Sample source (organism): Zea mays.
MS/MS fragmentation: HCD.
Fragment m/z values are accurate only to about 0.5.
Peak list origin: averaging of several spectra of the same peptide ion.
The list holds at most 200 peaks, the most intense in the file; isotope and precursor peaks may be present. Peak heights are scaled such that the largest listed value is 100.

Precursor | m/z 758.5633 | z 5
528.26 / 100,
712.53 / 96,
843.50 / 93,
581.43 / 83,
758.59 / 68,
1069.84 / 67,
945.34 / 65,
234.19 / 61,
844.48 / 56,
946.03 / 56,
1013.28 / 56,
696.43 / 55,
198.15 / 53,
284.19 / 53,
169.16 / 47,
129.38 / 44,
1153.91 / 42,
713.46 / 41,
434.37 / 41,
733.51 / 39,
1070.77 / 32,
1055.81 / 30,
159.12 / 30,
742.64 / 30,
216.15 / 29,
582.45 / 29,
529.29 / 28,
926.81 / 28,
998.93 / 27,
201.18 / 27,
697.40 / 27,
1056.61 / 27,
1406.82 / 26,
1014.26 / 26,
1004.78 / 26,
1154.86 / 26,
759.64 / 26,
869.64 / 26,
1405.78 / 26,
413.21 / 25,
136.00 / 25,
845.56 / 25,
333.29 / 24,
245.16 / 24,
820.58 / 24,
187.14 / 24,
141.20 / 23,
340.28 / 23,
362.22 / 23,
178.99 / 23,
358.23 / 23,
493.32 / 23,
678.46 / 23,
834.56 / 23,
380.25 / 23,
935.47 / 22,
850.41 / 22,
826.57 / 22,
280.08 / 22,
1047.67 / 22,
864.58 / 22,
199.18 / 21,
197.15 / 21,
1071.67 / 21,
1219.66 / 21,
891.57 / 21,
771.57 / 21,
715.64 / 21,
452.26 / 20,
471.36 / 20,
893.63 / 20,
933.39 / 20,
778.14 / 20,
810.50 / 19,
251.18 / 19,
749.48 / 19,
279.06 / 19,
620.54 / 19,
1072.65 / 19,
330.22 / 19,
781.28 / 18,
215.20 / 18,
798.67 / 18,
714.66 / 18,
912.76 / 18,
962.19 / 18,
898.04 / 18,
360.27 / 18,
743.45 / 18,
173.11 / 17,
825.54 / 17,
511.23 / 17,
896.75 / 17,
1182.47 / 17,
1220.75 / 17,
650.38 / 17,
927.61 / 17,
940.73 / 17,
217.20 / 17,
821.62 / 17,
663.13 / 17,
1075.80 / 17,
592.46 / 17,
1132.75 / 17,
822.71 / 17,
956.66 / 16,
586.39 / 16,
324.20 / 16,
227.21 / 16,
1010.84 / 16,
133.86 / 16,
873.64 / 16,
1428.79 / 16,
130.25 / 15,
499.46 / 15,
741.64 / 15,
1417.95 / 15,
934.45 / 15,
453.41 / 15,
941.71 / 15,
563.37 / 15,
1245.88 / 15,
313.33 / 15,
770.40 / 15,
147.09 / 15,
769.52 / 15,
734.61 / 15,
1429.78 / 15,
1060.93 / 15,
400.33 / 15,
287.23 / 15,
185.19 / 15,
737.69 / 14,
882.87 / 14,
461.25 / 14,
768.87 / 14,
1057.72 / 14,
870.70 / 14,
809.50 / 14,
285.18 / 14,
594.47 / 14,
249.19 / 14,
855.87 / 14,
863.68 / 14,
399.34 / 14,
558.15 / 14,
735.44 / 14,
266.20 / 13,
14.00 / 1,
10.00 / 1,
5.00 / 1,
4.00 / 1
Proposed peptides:
#1 GSAAAIVDHAYYWPHFTHIPAPADEDIMMFTVSK | 0.99
PTMs: none
Calculated mass: 3787.7803 Da
Matched intensity: 30%
Cleavages seen: 18 of 33
Residues whose order the peaks leave open: G1-A3, V7-A10, P14-H15, F16-H18, P20-A21, P22-D26, S33-K34
Peak identities: [(159.12, "W immonium"), (198.15, "b(3)-H2O+"), (216.15, "b(3)+"), (234.19, "y(2)+"), (287.23, "b(4)+"), (333.29, "y(3)+"), (340.28, "b(5)-H2O+"), (358.23, "b(5)+"), (434.37, "y(4)+"), (471.36, "b(6)+"), (563.37, "y(5)-H2O+"), (581.43, "y(5)+"), (582.45, "y(5)+ iso1"), (712.53, "y(6)+"), (713.46, "y(6)+ iso1"), (820.58, "b(15)++"), (843.50, "y(7)+"), (844.48, "y(7)+ iso1"), (893.63, "b(10)+"), (945.34, "b(26)+++"), (956.66, "y(8)+"), (1013.28, "b(18)++"), (1069.84, "b(19)++"), (1075.80, "y(19)++"), (1153.91, "b(21)++"), (1219.66, "b(12)+"), (1220.75, "b(12)+ iso1"), (1405.78, "b(13)+"), (1406.82, "b(13)+ iso1")]